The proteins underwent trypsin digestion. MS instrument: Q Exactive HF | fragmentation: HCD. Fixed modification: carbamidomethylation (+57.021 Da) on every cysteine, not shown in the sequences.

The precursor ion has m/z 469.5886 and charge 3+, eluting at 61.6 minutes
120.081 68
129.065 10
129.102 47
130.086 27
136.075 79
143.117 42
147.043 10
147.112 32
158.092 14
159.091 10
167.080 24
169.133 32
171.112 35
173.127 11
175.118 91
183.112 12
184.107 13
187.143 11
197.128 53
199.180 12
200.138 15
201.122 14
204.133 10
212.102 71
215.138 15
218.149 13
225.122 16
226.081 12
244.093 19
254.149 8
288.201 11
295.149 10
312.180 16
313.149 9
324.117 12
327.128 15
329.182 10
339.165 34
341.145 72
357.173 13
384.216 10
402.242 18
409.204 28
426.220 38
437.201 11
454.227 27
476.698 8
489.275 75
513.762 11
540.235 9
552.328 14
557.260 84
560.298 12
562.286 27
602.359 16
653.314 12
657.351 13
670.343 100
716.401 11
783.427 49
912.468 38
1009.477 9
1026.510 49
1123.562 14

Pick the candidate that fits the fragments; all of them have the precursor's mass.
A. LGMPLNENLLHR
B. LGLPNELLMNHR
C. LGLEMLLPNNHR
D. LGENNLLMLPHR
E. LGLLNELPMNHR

B = LGLPNELLMNHR. Number of matched b and y ions: 3 for A, 12 for B, 7 for C, 3 for D and 7 for E.

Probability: 0.99
What each peak is: 143.117: a2 | 158.092: y1-NH3 | 171.112: b2 | 175.118: y1 | 295.149: y2-NH3 | 312.180: y2 | 339.165: internal NEL-H2O | 341.145: internal PNE | 357.173: internal NEL | 426.220: y3 | 454.227: internal LPNE | 513.762: y8²⁺ | 540.235: y4-NH3 | 557.260: y4 | 562.286: y9²⁺ | 653.314: y5-NH3 | 670.343: y5 | 783.427: y6 | 912.468: y7 | 1009.477: y8-NH3 | 1026.510: y8 | 1123.562: y9